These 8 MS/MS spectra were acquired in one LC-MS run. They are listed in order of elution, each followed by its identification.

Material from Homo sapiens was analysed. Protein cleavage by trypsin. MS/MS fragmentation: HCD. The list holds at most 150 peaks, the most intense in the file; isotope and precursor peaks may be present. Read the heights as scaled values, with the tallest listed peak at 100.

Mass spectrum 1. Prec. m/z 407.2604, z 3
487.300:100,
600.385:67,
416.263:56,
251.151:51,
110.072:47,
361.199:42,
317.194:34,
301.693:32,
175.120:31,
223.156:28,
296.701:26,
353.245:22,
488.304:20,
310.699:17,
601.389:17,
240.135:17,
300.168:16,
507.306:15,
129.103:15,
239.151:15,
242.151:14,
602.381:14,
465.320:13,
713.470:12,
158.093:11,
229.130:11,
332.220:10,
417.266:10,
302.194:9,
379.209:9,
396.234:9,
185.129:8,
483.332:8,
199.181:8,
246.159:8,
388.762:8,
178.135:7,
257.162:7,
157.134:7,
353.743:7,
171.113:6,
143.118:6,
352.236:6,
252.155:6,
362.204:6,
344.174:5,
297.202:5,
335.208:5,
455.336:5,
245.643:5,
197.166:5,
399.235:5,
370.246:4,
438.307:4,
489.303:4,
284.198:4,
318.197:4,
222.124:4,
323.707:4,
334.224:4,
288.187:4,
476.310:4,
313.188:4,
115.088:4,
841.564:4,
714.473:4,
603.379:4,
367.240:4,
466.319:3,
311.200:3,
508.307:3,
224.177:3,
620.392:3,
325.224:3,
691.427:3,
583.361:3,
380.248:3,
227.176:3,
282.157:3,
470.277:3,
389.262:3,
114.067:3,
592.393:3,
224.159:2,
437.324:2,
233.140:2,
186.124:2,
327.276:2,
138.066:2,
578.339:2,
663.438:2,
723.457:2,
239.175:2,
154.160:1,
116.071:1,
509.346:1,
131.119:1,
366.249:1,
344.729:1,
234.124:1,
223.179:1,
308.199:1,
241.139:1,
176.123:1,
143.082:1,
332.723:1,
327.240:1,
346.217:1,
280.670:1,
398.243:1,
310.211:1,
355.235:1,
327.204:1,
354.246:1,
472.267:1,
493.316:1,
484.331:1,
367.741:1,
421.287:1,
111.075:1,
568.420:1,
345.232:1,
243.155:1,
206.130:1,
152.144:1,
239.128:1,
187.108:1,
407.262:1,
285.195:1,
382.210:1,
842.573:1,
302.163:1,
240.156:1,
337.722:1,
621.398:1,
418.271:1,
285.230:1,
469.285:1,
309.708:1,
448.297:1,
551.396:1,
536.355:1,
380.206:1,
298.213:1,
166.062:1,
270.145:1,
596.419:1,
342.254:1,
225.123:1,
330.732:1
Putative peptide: HLQKILAVAAR
Conf.: confident, 99%
Peaks accounted for: 110.072: Imm-H, 111.075: Imm-H isotope, 115.088: internal AA-CO, 143.082: internal AA, 143.118: internal AV-CO, 157.134: internal LA-CO, 158.093: y1-NH3, 171.113: internal AV, 175.120: y1, 176.123: y1 isotope, 185.129: internal LA, 199.181: internal IL-CO, 223.156: a2, 224.159: a2 isotope, 227.176: internal IL, 229.130: y2-NH3, 233.140: b2-H2O, 242.151: internal LQ, 243.155: internal LQ isotope, 245.643: b4-NH3²⁺, 246.159: y2, 251.151: b2, 252.155: b2 isotope, 257.162: internal QK, 284.198: internal LAV, 298.213: internal ILA, 300.168: y3-NH3, 301.693: b5-H2O²⁺, 302.194: b5-H2O²⁺ isotope, 310.699: b5²⁺, 311.200: b5²⁺ isotope, 313.188: internal AVAA, 317.194: y3, 318.197: y3 isotope, 355.235: internal LAVA, 361.199: b3-H2O, 362.204: b3-H2O isotope, 367.240: b6²⁺, 367.741: b6²⁺ isotope, 370.246: internal LQK, 379.209: b3, 399.235: y4-NH3, 407.262: precursor³⁺, 416.263: y4, 417.266: y4 isotope, 418.271: y4 2nd isotope, 421.287: y8²⁺, 470.277: y5-NH3, 483.332: internal LQKI, 484.331: internal LQKI isotope, 487.300: y5, 488.304: y5 isotope, 489.303: y5 2nd isotope, 507.306: b4, 508.307: b4 isotope, 583.361: y6-NH3, 592.393: a5, 600.385: y6, 601.389: y6 isotope, 602.381: b5-H2O, 603.379: b5-H2O isotope, 620.392: b5, 621.398: b5 isotope, 713.470: y7, 714.473: y7 isotope, 841.564: y8, 842.573: y8 isotope

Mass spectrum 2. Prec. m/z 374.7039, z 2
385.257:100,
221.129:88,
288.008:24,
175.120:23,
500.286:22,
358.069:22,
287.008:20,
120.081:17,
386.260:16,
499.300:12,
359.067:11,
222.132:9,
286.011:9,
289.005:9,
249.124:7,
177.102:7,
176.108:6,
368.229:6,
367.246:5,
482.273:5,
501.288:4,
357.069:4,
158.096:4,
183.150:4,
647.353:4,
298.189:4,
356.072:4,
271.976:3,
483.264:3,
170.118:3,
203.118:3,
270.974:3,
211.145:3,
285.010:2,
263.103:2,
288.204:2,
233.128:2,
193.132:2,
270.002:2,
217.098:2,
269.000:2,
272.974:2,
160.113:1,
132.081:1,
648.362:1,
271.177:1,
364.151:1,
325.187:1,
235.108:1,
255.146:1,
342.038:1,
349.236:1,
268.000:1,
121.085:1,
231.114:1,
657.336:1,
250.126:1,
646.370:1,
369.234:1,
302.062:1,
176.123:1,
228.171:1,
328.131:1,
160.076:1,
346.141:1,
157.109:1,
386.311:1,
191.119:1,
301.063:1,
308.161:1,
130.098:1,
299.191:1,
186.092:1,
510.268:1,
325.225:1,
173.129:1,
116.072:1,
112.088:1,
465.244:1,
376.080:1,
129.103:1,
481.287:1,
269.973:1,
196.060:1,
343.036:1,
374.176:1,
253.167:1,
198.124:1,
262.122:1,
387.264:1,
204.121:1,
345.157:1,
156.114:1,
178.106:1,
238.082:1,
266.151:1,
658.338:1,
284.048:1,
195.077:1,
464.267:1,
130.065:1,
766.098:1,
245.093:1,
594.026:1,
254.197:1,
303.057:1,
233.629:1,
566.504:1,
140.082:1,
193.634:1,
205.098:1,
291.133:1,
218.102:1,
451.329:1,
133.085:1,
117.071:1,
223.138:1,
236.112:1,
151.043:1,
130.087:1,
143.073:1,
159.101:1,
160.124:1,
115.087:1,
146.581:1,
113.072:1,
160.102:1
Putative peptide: TFN(deam)PIR
Conf.: confident, 99%
Peaks accounted for: 112.088: Imm-R-NH3, 120.081: Imm-F, 121.085: Imm-F isotope, 157.109: y1-H2O, 175.120: y1, 176.123: y1 isotope, 183.150: internal PI-CO, 211.145: internal PI, 221.129: a2, 222.132: a2 isotope, 223.138: a2 2nd isotope, 231.114: b2-H2O, 235.108: internal FN(deam)-CO, 236.112: internal FN(deam)-CO isotope, 249.124: b2, 250.126: b2 isotope, 263.103: internal FN(deam), 271.177: y2-NH3, 288.204: y2, 346.141: b3-H2O, 364.151: b3, 367.246: y3-H2O, 368.229: y3-NH3, 369.234: y3-NH3 isotope, 385.257: y3, 386.260: y3 isotope, 387.264: y3 2nd isotope, 482.273: y4-H2O, 500.286: y4, 501.288: y4 isotope, 647.353: y5, 648.362: y5 isotope

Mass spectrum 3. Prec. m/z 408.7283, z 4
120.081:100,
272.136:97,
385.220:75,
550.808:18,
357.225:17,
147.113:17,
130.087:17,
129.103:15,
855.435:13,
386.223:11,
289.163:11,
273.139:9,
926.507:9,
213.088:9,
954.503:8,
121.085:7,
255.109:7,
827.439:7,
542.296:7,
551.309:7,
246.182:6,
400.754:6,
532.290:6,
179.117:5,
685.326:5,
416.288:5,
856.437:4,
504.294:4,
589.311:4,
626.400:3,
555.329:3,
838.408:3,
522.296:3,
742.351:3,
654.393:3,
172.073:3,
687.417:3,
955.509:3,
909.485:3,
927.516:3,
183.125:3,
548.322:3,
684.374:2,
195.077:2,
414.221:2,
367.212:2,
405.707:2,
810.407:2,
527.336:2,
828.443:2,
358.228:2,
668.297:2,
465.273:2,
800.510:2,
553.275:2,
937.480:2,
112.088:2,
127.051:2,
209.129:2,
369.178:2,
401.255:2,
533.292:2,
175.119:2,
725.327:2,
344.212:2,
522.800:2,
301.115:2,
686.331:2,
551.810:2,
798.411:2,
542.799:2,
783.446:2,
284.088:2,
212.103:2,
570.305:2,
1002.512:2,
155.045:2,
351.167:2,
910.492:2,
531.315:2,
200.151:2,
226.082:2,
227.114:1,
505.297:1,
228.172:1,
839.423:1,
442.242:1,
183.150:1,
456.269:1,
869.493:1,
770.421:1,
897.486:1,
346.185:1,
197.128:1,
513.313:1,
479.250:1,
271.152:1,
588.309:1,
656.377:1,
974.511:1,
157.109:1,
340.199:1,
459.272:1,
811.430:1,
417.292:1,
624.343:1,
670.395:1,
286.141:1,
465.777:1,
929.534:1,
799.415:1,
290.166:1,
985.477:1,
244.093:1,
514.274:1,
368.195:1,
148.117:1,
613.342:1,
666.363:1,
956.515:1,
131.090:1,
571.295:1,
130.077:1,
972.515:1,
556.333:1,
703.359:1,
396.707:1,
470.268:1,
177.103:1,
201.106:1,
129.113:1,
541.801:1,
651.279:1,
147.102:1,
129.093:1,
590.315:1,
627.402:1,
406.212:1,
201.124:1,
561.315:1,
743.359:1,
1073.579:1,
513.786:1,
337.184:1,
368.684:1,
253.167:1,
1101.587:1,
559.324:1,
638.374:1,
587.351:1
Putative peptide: RDIFGNEIRDGLVK
Conf.: confident, 99%
Peaks accounted for: 112.088: Imm-R-NH3, 120.081: Imm-F, 121.085: Imm-F isotope, 129.103: y1-H2O, 129.113: a1, 130.087: y1-NH3, 131.090: y1-NH3 isotope, 147.113: y1, 148.117: y1 isotope, 172.073: internal GN, 226.082: internal NE-H2O, 228.172: y2-H2O, 244.093: internal NE, 246.182: y2, 255.109: b2-NH3, 272.136: b2, 273.139: b2 isotope, 286.141: internal DGL, 301.115: internal GNE, 344.212: y6²⁺, 357.225: a3, 358.228: a3 isotope, 367.212: b3-H2O, 368.195: b3-NH3, 385.220: b3, 386.223: b3 isotope, 400.754: y7²⁺, 401.255: y7²⁺ isotope, 416.288: y4, 417.292: y4 isotope, 442.242: internal IRDG, 456.269: y8-H2O²⁺, 465.273: y8²⁺, 465.777: y8²⁺ isotope, 504.294: a4, 505.297: a4 isotope, 513.786: y9-NH3²⁺, 514.274: b4-H2O, 522.296: y9²⁺, 522.800: y9²⁺ isotope, 531.315: y5, 532.290: b4, 533.292: b4 isotope, 541.801: y10-H2O²⁺, 542.296: b9-H2O²⁺, 542.799: b9-H2O²⁺ isotope, 550.808: y10²⁺, 551.309: y10²⁺ isotope, 551.810: y10²⁺ 2nd isotope, 561.315: a5, 571.295: b5-H2O, 589.311: b5, 590.315: b5 isotope, 624.343: y11²⁺, 670.395: y6-NH3, 687.417: y6, 703.359: b6, 1101.587: b9

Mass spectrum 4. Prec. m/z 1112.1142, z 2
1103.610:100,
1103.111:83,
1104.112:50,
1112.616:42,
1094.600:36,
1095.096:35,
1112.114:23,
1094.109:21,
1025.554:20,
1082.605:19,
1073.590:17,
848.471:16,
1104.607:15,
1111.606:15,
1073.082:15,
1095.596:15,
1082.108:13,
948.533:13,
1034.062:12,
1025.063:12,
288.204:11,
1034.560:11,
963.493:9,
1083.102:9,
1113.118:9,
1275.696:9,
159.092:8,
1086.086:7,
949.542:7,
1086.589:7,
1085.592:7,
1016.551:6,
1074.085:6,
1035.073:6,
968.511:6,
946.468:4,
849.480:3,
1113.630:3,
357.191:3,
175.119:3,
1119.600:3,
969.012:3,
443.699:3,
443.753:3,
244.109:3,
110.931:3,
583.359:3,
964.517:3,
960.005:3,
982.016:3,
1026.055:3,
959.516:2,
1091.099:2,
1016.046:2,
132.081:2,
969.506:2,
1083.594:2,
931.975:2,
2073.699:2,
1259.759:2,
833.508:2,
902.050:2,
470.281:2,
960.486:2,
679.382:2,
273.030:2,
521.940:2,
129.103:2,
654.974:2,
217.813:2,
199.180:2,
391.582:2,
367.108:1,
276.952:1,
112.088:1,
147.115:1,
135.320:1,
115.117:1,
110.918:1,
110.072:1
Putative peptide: LGWILIHDRRDIFGNEIR
Conf.: confident, 99%
Peaks accounted for: 110.072: Imm-H, 112.088: Imm-R-NH3, 159.092: Imm-W, 175.119: y1, 244.109: internal GW, 288.204: y2, 357.191: b3, 470.281: b4, 583.359: b5, 679.382: b11-H2O²⁺, 833.508: b7, 848.471: y7, 849.480: y7 isotope, 946.468: y8-NH3, 948.533: b8, 949.542: b8 isotope, 959.516: b16-H2O²⁺, 960.005: b16-NH3²⁺, 963.493: y8, 968.511: b16²⁺, 969.012: b16²⁺ isotope, 969.506: b16²⁺ 2nd isotope, 1016.046: b17-H2O²⁺, 1016.551: b17-NH3²⁺, 1025.063: b17²⁺, 1103.111: precursor-H2O²⁺, 1103.610: precursor-H2O²⁺ isotope, 1104.112: precursor-H2O²⁺ 2nd isotope, 1104.607: precursor-H2O²⁺ 3rd isotope, 1112.114: precursor²⁺, 1112.616: precursor²⁺ isotope, 1113.118: precursor²⁺ 2nd isotope, 1119.600: y9, 1275.696: y10

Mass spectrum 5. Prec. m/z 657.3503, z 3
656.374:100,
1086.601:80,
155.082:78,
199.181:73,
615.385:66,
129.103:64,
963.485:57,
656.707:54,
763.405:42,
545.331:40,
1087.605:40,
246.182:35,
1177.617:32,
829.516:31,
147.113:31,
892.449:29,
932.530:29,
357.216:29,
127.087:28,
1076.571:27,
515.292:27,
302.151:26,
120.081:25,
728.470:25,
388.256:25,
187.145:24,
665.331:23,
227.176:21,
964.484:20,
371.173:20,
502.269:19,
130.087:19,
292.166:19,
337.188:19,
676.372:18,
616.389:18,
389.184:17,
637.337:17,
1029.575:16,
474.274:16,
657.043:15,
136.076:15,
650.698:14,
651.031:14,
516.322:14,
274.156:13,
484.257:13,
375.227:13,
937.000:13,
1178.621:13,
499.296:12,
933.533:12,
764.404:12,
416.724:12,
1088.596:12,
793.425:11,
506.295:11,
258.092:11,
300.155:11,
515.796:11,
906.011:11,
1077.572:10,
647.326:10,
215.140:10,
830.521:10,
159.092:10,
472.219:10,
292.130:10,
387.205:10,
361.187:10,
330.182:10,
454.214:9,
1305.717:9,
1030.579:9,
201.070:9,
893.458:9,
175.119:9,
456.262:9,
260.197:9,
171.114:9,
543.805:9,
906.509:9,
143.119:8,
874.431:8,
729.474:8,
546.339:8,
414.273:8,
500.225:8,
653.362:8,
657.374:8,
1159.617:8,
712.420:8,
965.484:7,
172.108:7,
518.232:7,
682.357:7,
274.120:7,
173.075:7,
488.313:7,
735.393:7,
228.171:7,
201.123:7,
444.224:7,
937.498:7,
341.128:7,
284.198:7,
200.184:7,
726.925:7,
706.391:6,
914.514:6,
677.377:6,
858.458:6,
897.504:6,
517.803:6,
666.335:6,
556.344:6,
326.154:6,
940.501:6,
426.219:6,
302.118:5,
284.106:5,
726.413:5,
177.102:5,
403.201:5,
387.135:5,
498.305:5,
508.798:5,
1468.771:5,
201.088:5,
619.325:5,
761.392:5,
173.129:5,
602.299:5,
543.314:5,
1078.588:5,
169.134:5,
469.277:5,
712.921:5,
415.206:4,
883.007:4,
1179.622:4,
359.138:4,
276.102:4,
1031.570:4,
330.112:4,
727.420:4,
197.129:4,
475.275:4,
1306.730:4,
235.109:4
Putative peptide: PGFSLYKTLAESMGIEVK
Conf.: confident, 99%
Peaks accounted for: 120.081: Imm-F, 127.087: a2, 129.103: y1-H2O, 130.087: y1-NH3, 136.076: Imm-Y, 143.119: internal GI-CO, 147.113: y1, 155.082: b2, 171.114: internal GI, 173.129: internal SL-CO, 187.145: internal TL-CO, 197.129: internal TL-H2O, 201.088: internal AE, 201.123: internal SL, 215.140: internal TL, 228.171: y2-H2O, 235.109: internal FS, 246.182: y2, 258.092: internal SMG-H2O, 274.120: internal GFS-H2O, 274.156: a3, 276.102: internal SMG, 292.130: internal GFS, 292.166: internal YK, 300.155: internal GIE, 302.151: b3, 357.216: y3-H2O, 361.187: a4, 371.173: b4-H2O, 375.227: y3, 389.184: b4, 414.273: internal KTLA, 474.274: a5, 475.275: a5 isotope, 484.257: b5-H2O, 488.313: y4, 502.269: b5, 545.331: y5, 546.339: y5 isotope, 637.337: a6, 647.326: b6-H2O, 653.362: y12²⁺, 665.331: b6, 666.335: b6 isotope, 676.372: y6, 677.377: y6 isotope, 763.405: y7, 764.404: y7 isotope, 793.425: b7, 874.431: y8-H2O, 892.449: y8, 893.458: y8 isotope, 937.000: y17²⁺, 937.498: y17²⁺ isotope, 963.485: y9, 964.484: y9 isotope, 965.484: y9 2nd isotope, 1076.571: y10, 1077.572: y10 isotope, 1159.617: y11-H2O, 1177.617: y11, 1178.621: y11 isotope, 1179.622: y11 2nd isotope, 1305.717: y12, 1306.730: y12 isotope, 1468.771: y13

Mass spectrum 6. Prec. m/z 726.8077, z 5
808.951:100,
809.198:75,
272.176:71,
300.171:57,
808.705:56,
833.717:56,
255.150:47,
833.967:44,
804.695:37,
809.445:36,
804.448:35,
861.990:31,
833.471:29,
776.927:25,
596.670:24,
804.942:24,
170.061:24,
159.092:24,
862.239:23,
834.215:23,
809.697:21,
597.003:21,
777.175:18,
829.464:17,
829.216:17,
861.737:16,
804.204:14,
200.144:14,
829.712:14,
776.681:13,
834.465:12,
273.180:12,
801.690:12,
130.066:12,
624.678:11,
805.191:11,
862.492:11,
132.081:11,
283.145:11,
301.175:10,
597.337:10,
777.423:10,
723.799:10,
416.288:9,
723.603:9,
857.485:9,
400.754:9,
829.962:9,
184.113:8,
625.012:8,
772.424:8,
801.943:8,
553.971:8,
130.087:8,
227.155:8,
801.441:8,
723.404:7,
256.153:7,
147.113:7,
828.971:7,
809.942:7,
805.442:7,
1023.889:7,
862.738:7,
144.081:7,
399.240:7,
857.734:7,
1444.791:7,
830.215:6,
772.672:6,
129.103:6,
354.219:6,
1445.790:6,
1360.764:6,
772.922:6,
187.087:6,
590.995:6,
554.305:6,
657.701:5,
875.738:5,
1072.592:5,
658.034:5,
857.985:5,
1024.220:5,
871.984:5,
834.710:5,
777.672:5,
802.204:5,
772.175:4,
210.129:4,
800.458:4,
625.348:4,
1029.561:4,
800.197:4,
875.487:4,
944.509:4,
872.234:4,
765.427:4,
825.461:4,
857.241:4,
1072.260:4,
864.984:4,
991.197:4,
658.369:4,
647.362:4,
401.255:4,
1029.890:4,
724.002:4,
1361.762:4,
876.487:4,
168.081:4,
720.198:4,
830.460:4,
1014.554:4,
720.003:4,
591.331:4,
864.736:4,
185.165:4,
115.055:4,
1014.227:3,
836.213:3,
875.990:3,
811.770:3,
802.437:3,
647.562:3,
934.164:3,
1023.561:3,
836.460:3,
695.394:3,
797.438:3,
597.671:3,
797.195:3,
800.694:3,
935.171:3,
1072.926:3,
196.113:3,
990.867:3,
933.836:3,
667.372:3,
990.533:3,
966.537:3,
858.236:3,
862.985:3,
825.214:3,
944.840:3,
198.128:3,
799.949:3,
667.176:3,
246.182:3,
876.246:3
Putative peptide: WLVPGWRLGWILIHDRRDIFGNEIRDGLVK
Conf.: probable, 90%
Peaks accounted for: 129.103: y1-H2O, 130.087: y1-NH3, 147.113: y1, 159.092: Imm-W, 246.182: y2, 272.176: a2, 273.180: a2 isotope, 300.171: b2, 301.175: b2 isotope, 399.240: b3, 400.754: y7²⁺, 401.255: y7²⁺ isotope, 416.288: y4, 596.670: y15³⁺, 597.003: y15³⁺ isotope, 597.337: y15³⁺ 2nd isotope, 597.671: y15³⁺ 3rd isotope, 723.404: precursor-NH3⁵⁺, 723.603: precursor-NH3⁵⁺ isotope, 723.799: precursor-NH3⁵⁺ 2nd isotope, 724.002: precursor-NH3⁵⁺ 3rd isotope, 1360.764: y12, 1361.762: y12 isotope

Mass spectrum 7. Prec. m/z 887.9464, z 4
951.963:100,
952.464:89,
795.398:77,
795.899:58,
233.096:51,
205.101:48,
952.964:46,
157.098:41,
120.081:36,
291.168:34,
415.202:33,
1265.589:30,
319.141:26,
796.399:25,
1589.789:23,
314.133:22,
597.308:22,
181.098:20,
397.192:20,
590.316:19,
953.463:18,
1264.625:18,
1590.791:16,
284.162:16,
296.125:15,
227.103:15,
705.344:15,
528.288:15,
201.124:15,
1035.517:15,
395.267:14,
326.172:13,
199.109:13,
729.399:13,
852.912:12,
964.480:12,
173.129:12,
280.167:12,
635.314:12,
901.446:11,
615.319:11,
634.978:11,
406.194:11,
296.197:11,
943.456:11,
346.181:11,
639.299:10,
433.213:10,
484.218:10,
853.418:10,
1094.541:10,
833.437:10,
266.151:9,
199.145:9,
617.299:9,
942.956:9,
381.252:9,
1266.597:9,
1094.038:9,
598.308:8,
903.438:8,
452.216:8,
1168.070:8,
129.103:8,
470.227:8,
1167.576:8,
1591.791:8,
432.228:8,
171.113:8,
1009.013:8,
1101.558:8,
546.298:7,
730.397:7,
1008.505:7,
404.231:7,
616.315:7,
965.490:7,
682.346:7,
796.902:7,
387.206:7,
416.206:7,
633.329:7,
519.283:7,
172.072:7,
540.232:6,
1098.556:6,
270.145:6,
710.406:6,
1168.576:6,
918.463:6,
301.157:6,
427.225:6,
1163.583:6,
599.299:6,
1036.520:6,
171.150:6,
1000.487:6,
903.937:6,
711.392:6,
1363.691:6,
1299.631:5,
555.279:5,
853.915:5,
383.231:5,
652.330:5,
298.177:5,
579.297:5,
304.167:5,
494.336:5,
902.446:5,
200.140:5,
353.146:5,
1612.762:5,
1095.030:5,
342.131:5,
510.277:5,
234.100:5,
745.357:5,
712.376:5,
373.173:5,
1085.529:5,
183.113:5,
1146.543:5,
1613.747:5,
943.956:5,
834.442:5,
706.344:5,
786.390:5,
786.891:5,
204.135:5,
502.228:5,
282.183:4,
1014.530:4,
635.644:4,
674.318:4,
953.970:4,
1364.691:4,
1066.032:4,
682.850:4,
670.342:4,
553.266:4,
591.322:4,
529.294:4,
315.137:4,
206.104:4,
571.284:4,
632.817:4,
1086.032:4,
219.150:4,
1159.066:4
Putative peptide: TMISLSIGDPTVFGNLPTDPEVTQAMKDALDSGK
Conf.: confident, 99%
Peaks accounted for: 120.081: Imm-F, 129.103: y1-H2O, 171.113: internal IG, 172.072: internal GN, 173.129: internal IS-CO, 181.098: internal PT-H2O, 183.113: internal IS-H2O, 199.109: internal PT, 201.124: internal IS, 204.135: y2, 205.101: a2, 206.104: a2 isotope, 227.103: internal PE, 233.096: b2, 234.100: b2 isotope, 280.167: internal PTV-H2O, 291.168: y3, 296.125: internal DPT-H2O, 298.177: internal PTV, 304.167: internal VFG, 314.133: internal DPT, 315.137: internal DPT isotope, 319.141: internal FGN, 326.172: internal PEV, 342.131: internal DPE, 346.181: b3, 373.173: internal SIGD, 406.194: y4, 415.202: b4-H2O, 416.206: b4-H2O isotope, 432.228: internal FGNL, 433.213: b4, 519.283: y5, 528.288: b5-H2O, 529.294: b5-H2O isotope, 540.232: internal PTDPE, 546.298: b5, 555.279: internal PEVTQ, 590.316: y6, 591.322: y6 isotope, 615.319: b6-H2O, 616.315: internal PTVFGN, 632.817: y12²⁺, 633.329: b6, 634.978: y18³⁺, 635.314: y18³⁺ isotope, 635.644: y18³⁺ 2nd isotope, 639.299: internal PTDPEV, 682.346: y13²⁺, 682.850: y13²⁺ isotope, 705.344: y7, 706.344: y7 isotope, 786.390: y15-H2O²⁺, 786.891: y15-H2O²⁺ isotope, 795.398: y15²⁺, 795.899: y15²⁺ isotope, 796.399: y15²⁺ 2nd isotope, 796.902: y15²⁺ 3rd isotope, 833.437: y8, 834.442: y8 isotope, 852.912: y16²⁺, 853.418: y16²⁺ isotope, 853.915: y16²⁺ 2nd isotope, 903.438: y17²⁺, 903.937: y17²⁺ isotope, 918.463: b9, 942.956: y18-H2O²⁺, 943.456: y18-H2O²⁺ isotope, 943.956: y18-H2O²⁺ 2nd isotope, 951.963: y18²⁺, 952.464: y18²⁺ isotope, 952.964: y18²⁺ 2nd isotope, 953.463: y18²⁺ 3rd isotope, 964.480: y9, 965.490: y9 isotope, 1008.505: y19²⁺, 1009.013: y19²⁺ isotope, 1035.517: y10, 1036.520: y10 isotope, 1085.529: y21-NH3²⁺, 1086.032: y21-NH3²⁺ isotope, 1094.038: y21²⁺, 1094.541: y21²⁺ isotope, 1098.556: b11-H2O, 1146.543: y11-NH3, 1159.066: y22-NH3²⁺, 1163.583: y11, 1167.576: y22²⁺, 1168.070: y22²⁺ isotope, 1168.576: y22²⁺ 2nd isotope, 1264.625: y12, 1363.691: y13, 1364.691: y13 isotope, 1589.789: y15, 1590.791: y15 isotope, 1591.791: y15 2nd isotope

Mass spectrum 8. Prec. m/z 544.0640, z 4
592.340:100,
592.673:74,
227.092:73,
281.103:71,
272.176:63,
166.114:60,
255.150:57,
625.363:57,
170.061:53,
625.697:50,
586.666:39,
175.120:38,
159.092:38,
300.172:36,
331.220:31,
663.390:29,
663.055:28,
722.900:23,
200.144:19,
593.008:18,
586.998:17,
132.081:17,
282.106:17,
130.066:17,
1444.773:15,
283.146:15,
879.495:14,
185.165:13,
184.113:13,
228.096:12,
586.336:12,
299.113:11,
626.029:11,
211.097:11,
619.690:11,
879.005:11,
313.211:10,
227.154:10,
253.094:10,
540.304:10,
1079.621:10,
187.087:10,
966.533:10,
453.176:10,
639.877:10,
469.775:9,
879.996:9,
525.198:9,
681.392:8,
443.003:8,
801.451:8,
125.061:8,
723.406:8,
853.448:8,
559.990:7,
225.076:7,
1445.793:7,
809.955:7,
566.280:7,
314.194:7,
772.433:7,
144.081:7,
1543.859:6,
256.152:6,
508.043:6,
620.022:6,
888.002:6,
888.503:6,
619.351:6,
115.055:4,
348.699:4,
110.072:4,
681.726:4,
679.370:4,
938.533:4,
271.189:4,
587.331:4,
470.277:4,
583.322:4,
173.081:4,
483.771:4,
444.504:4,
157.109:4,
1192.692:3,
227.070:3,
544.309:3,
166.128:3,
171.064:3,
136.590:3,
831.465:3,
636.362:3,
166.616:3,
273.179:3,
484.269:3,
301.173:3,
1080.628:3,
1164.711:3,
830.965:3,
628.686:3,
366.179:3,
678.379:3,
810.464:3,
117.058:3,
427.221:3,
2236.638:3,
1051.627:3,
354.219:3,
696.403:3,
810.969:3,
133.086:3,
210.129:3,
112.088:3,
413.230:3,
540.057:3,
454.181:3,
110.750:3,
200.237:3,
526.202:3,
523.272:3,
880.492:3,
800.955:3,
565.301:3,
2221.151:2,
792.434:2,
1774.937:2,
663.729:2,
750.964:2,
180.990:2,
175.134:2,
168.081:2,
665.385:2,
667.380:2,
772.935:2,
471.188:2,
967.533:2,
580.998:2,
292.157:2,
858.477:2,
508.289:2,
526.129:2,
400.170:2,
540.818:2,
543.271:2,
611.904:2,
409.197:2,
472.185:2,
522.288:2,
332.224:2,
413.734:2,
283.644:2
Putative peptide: WLVPGWRLGWILIHDRR
Conf.: confident, 99%
Peaks accounted for: 110.072: Imm-H, 112.088: Imm-R-NH3, 157.109: y1-H2O, 159.092: Imm-W, 166.114: y2²⁺, 166.616: y2²⁺ isotope, 175.120: y1, 253.094: internal HD, 272.176: a2, 273.179: a2 isotope, 292.157: y4²⁺, 300.172: b2, 301.173: b2 isotope, 313.211: y2-H2O, 314.194: y2-NH3, 331.220: y2, 332.224: y2 isotope, 348.699: y5²⁺, 366.179: internal IHD, 409.197: internal HDR, 444.504: y14⁴⁺, 470.277: internal LGWI, 559.990: y13³⁺, 565.301: y4-H2O, 566.280: y4-NH3, 592.340: y14³⁺, 592.673: y14³⁺ isotope, 593.008: y14³⁺ 2nd isotope, 625.363: y15³⁺, 625.697: y15³⁺ isotope, 626.029: y15³⁺ 2nd isotope, 639.877: y10²⁺, 663.055: y16³⁺, 663.390: y16³⁺ isotope, 663.729: y16³⁺ 2nd isotope, 678.379: y5-H2O, 679.370: y5-NH3, 830.965: y13-NH3²⁺, 831.465: y13-NH3²⁺ isotope, 879.005: y14-H2O²⁺, 879.495: y14-NH3²⁺, 879.996: y14-NH3²⁺ isotope, 880.492: y14-NH3²⁺ 2nd isotope, 888.002: y14²⁺, 888.503: y14²⁺ isotope